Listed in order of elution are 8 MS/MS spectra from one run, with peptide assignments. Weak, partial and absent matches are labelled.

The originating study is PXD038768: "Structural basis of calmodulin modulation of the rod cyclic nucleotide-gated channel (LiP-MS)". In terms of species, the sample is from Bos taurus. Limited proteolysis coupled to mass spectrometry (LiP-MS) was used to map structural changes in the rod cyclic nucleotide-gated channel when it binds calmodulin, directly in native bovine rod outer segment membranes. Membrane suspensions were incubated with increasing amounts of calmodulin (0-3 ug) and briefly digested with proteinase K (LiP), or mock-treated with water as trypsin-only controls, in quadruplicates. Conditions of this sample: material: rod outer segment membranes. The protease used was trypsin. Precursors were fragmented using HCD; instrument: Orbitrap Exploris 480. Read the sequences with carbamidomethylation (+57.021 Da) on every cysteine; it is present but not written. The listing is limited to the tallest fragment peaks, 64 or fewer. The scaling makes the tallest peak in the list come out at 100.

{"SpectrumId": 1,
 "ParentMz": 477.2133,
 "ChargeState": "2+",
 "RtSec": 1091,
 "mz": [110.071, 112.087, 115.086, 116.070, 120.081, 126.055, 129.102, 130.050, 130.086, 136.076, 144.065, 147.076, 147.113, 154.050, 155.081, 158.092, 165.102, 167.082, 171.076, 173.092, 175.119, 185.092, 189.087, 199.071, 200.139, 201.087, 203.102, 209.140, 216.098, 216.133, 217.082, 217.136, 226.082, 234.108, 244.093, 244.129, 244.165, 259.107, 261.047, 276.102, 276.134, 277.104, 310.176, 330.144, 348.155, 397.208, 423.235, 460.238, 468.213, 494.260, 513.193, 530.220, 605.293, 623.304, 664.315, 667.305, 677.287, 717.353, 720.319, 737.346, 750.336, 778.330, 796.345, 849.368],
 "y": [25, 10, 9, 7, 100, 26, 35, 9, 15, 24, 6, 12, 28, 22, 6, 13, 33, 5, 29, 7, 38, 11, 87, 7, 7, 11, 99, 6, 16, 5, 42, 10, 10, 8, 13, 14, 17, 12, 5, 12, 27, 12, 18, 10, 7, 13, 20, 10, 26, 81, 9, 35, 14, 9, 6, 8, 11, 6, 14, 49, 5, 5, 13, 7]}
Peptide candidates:
  SENEPSYK (prob. 0.99)
Theoretical neutral mass: 952.4138 Da | Error: -1.8 ppm | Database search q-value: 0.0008 | Taxon: Bos taurus | Measured neutral mass: 952.412 Da
Fragment annotation:
147.113,y1
310.176,y2
397.208,y3
494.260,y4
623.304,y5
737.346,y6
217.082,b2
129.102,y1-H2O
130.086,y1-NH3
605.293,y5-H2O
720.319,y6-NH3
849.368,y7-NH3
199.071,b2-H2O
189.087,a2
468.213,prec-H2O++
330.144,internal PSY-H2O
348.155,internal PSY
136.076,Y immonium

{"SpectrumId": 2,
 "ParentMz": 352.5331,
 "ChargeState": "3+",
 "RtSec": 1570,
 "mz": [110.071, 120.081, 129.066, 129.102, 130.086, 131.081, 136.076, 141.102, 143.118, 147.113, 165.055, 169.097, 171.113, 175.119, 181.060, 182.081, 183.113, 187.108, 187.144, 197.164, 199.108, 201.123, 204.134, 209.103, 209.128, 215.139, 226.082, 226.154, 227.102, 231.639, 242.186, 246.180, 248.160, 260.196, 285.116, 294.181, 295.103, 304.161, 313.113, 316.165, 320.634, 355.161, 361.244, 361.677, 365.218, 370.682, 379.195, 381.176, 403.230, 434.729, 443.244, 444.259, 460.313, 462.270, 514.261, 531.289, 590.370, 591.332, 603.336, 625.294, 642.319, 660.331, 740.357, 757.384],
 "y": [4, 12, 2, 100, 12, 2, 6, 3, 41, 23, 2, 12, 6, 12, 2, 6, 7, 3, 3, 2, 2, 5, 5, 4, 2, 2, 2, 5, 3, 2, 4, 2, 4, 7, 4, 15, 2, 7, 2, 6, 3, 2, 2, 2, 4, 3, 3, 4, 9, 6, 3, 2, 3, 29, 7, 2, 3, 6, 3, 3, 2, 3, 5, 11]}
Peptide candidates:
  GLKPEQVER (prob. 0.99)
Theoretical neutral mass: 1054.5771 Da | Error: +0.3 ppm | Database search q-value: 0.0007 | Taxon: Bos taurus | Measured neutral mass: 1054.577 Da
Fragment annotation:
175.119,y1
304.161,y2
403.230,y3
531.289,y4
660.331,y5
757.384,y6
379.195,y6++
443.244,y7++
171.113,b2
514.261,y4-NH3
642.319,y5-H2O
740.357,y6-NH3
370.682,y6-NH3++
434.729,y7-NH3++
141.102,b3-H2O++
143.118,a2
355.161,internal PEQ

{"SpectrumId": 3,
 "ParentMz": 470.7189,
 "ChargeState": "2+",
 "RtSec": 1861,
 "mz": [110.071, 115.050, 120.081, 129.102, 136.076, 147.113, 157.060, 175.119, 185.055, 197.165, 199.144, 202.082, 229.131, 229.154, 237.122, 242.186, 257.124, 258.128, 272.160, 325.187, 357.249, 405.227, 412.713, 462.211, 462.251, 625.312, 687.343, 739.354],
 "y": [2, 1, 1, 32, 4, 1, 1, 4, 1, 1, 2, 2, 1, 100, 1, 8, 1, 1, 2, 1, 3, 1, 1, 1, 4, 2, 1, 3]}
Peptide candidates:
  SNNYGMVR (prob. 0.90)
Theoretical neutral mass: 939.4233 Da | Error: -0.0 ppm | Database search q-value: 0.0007 | Taxon: Bos taurus | Measured neutral mass: 939.423 Da
Fragment annotation:
175.119,y1
405.227,y3
462.251,y4
625.312,y5
739.354,y6
202.082,b2
185.055,b2-NH3
136.076,Y immonium

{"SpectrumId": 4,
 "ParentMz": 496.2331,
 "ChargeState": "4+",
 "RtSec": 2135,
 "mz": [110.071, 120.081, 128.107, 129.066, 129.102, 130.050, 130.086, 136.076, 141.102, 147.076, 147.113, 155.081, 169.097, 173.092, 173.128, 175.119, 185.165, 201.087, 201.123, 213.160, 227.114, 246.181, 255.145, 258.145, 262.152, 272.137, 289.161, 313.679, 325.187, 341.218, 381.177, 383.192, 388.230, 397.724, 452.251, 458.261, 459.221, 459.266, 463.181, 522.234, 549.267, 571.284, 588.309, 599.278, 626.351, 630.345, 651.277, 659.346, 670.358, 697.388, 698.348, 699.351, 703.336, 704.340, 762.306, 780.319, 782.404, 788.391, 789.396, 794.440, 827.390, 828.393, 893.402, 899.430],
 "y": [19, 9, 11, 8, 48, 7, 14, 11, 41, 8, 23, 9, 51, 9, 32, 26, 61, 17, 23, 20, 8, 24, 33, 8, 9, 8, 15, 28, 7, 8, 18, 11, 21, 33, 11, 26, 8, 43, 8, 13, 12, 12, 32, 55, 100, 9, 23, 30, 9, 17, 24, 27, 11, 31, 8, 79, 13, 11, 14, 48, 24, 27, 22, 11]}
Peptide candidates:
  KGASDANTDLIGGNPKEEK with a calcium ion in place of two protons (+37.947 Da); the site is not settled (prob. 0.40)
  anything else (prob. 0.60)
Measured neutral mass: 1980.903 Da
Fragment annotation:
147.113,y1
630.345,y5
459.221,b5
129.102,y1-H2O
130.086,y1-NH3
258.145,y2-H2O
169.097,b2-NH3
120.081,b3-H2O++

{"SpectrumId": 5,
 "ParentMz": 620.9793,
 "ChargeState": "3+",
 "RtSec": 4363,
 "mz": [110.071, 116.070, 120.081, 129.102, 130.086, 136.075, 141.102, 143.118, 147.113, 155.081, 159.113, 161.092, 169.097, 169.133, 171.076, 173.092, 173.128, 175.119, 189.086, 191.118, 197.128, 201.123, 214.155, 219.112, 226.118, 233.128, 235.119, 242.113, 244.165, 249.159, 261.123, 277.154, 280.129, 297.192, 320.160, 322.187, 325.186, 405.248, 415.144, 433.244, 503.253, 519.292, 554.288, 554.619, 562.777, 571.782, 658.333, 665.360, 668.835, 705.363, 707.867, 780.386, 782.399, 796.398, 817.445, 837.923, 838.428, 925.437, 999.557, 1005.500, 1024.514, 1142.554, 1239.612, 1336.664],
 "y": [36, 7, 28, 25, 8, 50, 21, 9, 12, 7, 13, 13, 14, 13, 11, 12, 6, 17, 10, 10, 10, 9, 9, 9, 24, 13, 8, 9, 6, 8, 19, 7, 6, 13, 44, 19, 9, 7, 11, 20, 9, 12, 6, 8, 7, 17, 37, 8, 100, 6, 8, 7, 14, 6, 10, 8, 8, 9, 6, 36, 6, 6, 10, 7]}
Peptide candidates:
  EAPAGVPPHPQDLEFTR (prob. 0.99)
Theoretical neutral mass: 1859.9166 Da | Error: -0.3 ppm | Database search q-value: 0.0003 | Measured neutral mass: 1859.916 Da
Fragment annotation:
175.119,y1
665.360,y5
780.386,y6
1005.500,y8
503.253,y8++
1142.554,y9
571.782,y9++
1239.612,y10
1336.664,y11
668.835,y11++
782.399,y14++
554.288,y15+++
562.777,y9-H2O++
280.129,b3-H2O
173.092,a2
226.118,internal PAG
325.186,internal PAGV
519.292,internal PAGVPP
110.071,H immonium
120.081,F immonium
554.619,y15+++ isotope

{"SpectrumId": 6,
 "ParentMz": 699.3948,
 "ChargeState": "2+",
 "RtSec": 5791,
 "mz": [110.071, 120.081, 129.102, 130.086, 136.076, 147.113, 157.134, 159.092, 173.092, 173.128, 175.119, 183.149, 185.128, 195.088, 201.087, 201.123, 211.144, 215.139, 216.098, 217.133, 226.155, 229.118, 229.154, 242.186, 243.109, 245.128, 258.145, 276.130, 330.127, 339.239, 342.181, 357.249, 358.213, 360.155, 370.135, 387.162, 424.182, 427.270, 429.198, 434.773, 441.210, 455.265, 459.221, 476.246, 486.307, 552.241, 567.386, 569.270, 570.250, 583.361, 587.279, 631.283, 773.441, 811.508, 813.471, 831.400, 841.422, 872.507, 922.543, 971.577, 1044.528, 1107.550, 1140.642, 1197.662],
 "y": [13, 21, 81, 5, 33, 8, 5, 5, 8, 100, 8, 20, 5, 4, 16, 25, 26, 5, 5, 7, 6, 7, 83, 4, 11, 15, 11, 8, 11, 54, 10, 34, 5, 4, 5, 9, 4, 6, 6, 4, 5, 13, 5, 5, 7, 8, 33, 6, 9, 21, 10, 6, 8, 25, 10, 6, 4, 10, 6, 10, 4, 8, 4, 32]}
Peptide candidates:
  SIGSNQPFPIKPL (prob. 0.99)
Theoretical neutral mass: 1396.7715 Da | Error: +2.6 ppm | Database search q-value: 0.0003 | Taxon: Bos taurus | Measured neutral mass: 1396.775 Da
Fragment annotation:
229.154,y2
357.249,y3
567.386,y5
811.508,y7
1140.642,y10
1197.662,y11
201.123,b2
258.145,b3
459.221,b5
587.279,b6
831.400,b8
211.144,y2-H2O
339.239,y3-H2O
922.543,y8-NH3
441.210,b5-H2O
569.270,b6-H2O
570.250,b6-NH3
173.128,a2
217.133,internal PF-CO
226.155,internal KP
242.186,internal IK
243.109,internal NQ
245.128,internal PF
342.181,internal PFP
358.213,internal FPI
387.162,internal GSNQ
455.265,internal PFPI
486.307,internal FPIK
583.361,internal PFPIK
120.081,F immonium

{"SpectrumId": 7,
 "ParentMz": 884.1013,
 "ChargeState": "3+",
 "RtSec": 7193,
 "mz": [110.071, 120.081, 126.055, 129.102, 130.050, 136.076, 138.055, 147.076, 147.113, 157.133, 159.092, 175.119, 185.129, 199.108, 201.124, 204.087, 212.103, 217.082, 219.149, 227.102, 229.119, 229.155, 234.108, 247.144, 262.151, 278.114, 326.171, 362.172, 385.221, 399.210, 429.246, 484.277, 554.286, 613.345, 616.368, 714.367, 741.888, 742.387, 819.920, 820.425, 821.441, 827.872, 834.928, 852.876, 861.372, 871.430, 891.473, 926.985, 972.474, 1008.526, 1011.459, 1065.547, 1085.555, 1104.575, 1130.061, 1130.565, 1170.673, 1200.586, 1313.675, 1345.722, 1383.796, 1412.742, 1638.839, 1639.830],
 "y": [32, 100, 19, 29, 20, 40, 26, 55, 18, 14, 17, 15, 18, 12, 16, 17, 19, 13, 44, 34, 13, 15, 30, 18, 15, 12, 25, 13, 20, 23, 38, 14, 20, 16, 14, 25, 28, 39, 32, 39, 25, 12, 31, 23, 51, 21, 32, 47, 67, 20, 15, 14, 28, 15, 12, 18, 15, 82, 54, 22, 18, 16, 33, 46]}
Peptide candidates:
  RVEPPELPADLQHWIAYNEASSQ (prob. 0.99)
Theoretical neutral mass: 2649.2823 Da | Error: -0.1 ppm | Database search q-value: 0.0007 | Taxon: Bos taurus | Measured neutral mass: 2649.282 Da
Fragment annotation:
147.076,y1
234.108,y2
385.221,b3
821.441,b7
1104.575,b10
1345.722,b12
741.888,b13++
834.928,b14++
891.473,b15++
926.985,b16++
1008.526,b17++
1065.547,b18++
1130.061,b19++
130.050,y1-NH3
217.082,y2-NH3
120.081,b2-NH3++
1200.586,b21-NH3++
326.171,internal VEP
110.071,H immonium
136.076,Y immonium
159.092,W immonium
742.387,b13++ isotope
1130.565,b19++ isotope

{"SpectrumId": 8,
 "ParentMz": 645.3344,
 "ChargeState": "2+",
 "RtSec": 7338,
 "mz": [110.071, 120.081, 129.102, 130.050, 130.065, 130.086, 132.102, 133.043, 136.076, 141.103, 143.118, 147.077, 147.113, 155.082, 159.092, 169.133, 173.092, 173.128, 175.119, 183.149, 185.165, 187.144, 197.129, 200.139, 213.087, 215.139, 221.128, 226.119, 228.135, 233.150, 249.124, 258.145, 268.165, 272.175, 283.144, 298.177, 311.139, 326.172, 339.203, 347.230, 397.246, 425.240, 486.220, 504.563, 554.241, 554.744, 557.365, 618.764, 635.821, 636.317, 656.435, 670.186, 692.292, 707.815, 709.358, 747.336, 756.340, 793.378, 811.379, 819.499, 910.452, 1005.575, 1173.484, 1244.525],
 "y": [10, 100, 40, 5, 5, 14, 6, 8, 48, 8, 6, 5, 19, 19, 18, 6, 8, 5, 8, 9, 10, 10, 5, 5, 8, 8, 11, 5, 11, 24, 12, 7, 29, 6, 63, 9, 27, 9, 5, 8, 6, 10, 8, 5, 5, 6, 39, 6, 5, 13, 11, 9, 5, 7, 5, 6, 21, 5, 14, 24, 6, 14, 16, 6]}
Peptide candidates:
  VQEEPDLVFTL (prob. 0.85)
  anything else (prob. 0.15)
Theoretical neutral mass: 1288.6551 Da | Error: -0.6 ppm | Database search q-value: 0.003 | Taxon: Bos taurus | Measured neutral mass: 1288.654 Da
Fragment annotation:
132.102,y1
233.150,y2
228.135,b2
486.220,b4
811.379,b7
910.452,b8
215.139,y2-H2O
793.378,b7-H2O
200.139,a2
326.172,internal PDL
425.240,internal PDLV
120.081,F immonium